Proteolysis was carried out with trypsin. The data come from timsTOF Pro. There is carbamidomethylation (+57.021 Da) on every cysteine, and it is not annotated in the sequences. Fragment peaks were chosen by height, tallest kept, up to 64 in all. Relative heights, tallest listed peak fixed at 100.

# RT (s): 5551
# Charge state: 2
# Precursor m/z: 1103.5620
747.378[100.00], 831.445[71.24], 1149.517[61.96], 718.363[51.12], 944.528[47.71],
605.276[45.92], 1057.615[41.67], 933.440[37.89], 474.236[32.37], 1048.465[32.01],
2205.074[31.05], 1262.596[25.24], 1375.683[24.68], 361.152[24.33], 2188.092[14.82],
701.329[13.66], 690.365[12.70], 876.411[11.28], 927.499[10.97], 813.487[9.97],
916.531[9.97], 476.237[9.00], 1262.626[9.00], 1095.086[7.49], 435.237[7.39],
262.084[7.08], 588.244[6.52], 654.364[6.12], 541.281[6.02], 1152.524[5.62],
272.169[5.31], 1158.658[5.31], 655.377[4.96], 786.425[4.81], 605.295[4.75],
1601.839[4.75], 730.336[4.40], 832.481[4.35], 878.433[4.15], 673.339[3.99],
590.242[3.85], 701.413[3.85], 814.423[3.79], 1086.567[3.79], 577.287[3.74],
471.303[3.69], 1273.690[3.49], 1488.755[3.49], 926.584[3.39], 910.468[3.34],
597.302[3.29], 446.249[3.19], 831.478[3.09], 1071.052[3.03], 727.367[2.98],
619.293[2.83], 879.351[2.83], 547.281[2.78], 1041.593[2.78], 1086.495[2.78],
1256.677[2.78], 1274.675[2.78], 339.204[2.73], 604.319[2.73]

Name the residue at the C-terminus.
Arginine (R).

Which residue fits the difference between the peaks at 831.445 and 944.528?
Gap: 113.083 | Match: leucine or isoleucine (L/I) | Residue mass: 113.084

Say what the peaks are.
272.169  y2 +PR
435.237  y3 +Y
747.378  y6 +PNT
876.411  y7 +E
933.440  y8 +G
1048.465  y9 +D
1149.517  y10 +T
1262.596  y11 +L
1375.683  y12 +L
1488.755  y13 +I
1601.839  y14 +I
262.084  b2 +NM[Oxidation]
361.152  b3 +V
474.236  b4 +L
605.276  b5 +M
718.363  b6 +I
831.445  b7 +I
944.528  b8 +L
1057.615  b9 +L
1158.658  b10 +T
1273.690  b11 +D
541.281  b5-CH4SO
588.244  b5-NH3
654.364  b6-CH4SO
701.329  b6-NH3
814.423  b7-NH3
927.499  b8-NH3
1256.677  b11-NH3
690.365  a6
916.531  a8

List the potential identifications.
NM[Oxidation]VLMIILLTDGEPNTYPR
Match confidence: 99%

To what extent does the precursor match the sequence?
By calculation the m/z is 1103.5660, which means an error of -3.6 ppm.

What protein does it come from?
Inter-alpha-trypsin inhibitor heavy chain H3 (LOC122138862, A0A9R0A8N9, Cyprinus carpio), residues 394 to 412 (not unique: other genes encoding it, 2).